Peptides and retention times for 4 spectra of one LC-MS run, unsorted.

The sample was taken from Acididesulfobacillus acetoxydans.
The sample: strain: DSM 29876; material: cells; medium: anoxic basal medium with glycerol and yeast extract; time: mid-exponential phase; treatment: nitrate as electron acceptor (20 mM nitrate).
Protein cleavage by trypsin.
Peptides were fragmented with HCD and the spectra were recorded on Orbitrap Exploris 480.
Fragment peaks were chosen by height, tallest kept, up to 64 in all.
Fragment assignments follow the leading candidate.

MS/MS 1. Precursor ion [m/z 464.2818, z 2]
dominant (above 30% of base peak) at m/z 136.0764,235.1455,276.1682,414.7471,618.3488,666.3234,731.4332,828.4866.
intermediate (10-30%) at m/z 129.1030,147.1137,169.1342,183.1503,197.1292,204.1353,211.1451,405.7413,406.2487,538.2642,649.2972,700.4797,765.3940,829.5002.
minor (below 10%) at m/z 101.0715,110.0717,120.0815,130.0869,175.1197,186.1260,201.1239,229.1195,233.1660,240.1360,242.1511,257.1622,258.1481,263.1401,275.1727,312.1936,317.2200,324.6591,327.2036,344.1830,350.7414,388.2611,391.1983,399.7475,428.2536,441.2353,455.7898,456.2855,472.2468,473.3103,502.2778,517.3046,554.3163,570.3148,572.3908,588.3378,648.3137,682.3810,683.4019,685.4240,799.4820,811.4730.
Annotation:
y7++	414.7471
y5+	618.3488
y6+	731.4332
y7+	828.4866
y1-H2O+	129.1030
y1+	147.1137
y7-H2O++	405.7413
a2+	169.1342
b2+	197.1292
y4+	517.3046
imm(Q)	101.0715
y1-NH3+	130.0869
internal-PLTE	441.2353
y3+	388.2611
y2+	275.1727
internal-PLTELQ	682.3810
y2-NH3+	258.1481
internal-PLT	312.1936
internal-LTE	344.1830
y2-H2O+	257.1622
Matches:
  VPLTELQK - 0.99
Another precursor seems to contribute: YVQFDTR (2+), giving y1+ 175.1197, b2+ 263.1401, y2+ 276.1682, b3+ 391.1983, y4+ 538.2642, y5+ 666.3234, y6+ 765.3940
tR = 14.4 min

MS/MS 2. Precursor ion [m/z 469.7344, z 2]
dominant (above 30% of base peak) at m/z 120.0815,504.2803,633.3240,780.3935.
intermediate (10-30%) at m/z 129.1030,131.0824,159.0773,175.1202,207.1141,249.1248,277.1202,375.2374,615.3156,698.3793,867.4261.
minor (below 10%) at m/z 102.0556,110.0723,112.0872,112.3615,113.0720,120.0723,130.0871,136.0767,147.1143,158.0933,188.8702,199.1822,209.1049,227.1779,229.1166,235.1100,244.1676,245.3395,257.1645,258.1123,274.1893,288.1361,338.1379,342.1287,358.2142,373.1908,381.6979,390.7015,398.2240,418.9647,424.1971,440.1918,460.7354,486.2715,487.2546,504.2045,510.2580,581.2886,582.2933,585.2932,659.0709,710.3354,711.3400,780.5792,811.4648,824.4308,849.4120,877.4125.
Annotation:
y5+	633.3240
imm(F)	120.0815
y4+	504.2803
y6+	780.3935
a2+	131.0824
internal-SF-CO	207.1141
internal-FE-CO	249.1248
b2+	159.0773
y7+	867.4261
y3+	375.2374
y1+	175.1202
internal-FE	277.1202
y5-H2O+	615.3156
y6++	390.7015
b3-H2O+	288.1361
internal-SF	235.1100
y4-H2O+	486.2715
y7-H2O+	849.4120
y2+	274.1893
imm(E)	102.0556
y2-NH3+	257.1645
y6-H2O++	381.6979
y1-NH3+	158.0933
y3-NH3+	358.2142
y4-NH3+	487.2546
imm(R-NH3)	112.0872
Matches:
  ASFEETVR - 0.99
tR = 12.6 min

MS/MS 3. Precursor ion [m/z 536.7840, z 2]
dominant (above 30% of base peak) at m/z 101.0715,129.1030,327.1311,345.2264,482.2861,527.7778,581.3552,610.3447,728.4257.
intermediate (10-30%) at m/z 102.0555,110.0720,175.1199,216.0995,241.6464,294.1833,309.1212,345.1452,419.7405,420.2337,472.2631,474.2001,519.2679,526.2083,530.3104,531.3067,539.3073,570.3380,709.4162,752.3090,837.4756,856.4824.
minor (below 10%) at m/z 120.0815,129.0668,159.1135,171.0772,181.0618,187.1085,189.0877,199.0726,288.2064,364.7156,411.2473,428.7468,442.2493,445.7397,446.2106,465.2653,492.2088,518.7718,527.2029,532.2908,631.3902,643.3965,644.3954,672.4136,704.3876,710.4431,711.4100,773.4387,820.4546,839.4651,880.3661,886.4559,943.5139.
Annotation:
y4+	482.2861
y6+	728.4257
y5+	581.3552
imm(Q)	101.0715
y3+	345.2264
precursor-H2O++	527.7778
b3-H2O+	327.1311
y1+	175.1199
y7-NH3++	420.2337
a1+	102.0555
y7+	856.4824
imm(H)	110.0720
y8++	472.2631
y4++	241.6464
b4-H2O+	474.2001
b3+	345.1452
internal-SQ	216.0995
imm(F)	120.0815
a2+	189.0877
b2-H2O+	199.0726
y6++	364.7156
b4+	492.2088
y7-NH3+	839.4651
y4-NH3+	465.2653
y2+	288.2064
y8+	943.5139
y7++	428.7468
Matches:
  ESQFVHGLR - 0.99
tR = 12.5 min

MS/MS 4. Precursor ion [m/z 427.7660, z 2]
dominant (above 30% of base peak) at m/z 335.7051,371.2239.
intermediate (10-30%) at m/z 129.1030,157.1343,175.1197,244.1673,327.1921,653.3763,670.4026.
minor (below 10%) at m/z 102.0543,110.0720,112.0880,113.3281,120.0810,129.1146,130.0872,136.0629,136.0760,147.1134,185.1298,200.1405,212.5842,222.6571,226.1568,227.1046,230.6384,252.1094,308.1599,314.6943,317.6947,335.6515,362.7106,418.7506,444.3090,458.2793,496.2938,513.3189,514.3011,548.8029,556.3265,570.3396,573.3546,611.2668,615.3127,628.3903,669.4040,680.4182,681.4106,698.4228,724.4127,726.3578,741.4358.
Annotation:
y5++	335.7051
y6++	371.2239
y5+	670.4026
a2+	157.1343
y1+	175.1197
y5-NH3++	327.1921
y5-NH3+	653.3763
b2+	185.1298
internal-PEIR	496.2938
y6+	741.4358
y3+	444.3090
y4-NH3+	556.3265
imm(R-NH3)	112.0880
y4+	573.3546
b6+	680.4182
internal-PE	227.1046
y6-NH3+	724.4127
imm(R)	129.1146
imm(E)	102.0543
y6-NH3++	362.7106
Matches:
  IAPEIRR - 0.99
tR = 7.0 min